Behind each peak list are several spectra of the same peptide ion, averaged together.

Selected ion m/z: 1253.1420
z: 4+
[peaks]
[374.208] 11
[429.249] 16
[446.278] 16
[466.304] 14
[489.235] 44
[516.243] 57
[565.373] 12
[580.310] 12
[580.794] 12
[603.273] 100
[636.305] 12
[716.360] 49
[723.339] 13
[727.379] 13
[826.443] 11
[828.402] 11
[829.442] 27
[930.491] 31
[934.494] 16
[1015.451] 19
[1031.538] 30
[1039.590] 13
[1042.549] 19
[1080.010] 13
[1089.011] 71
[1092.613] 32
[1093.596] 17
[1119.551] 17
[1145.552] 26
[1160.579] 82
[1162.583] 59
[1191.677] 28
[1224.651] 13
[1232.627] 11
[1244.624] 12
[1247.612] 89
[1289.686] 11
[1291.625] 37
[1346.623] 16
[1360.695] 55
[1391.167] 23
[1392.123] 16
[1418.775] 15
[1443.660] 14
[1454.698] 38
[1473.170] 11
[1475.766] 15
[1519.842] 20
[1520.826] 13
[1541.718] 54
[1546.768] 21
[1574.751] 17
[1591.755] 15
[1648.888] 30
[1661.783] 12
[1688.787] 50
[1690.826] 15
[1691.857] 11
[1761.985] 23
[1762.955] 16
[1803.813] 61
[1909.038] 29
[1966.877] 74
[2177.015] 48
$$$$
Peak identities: 446.28 is y3+ +LWK; 934.49 is y8+; 1160.58 is y10+ +PE; 580.79 is y10++; 1247.61 is y11+ +S; 1360.70 is y12+ +I; 466.30 is b5+; 565.37 is b6+ +V; 826.44 is b8+ +C(+57.02)T; 429.25 is y3-NH3+; 1691.86 is y15-H2O+
ID: LGVPVVC(+57.02)TVIGEGGSGGALAIGVGDKVNMLQYSTYSVISPEGC(+57.02)ASILWK
Posterior probability: 0.60
Competing matches: something else 0.40

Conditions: The sample is from Escherichia coli. Fragmented using HCD.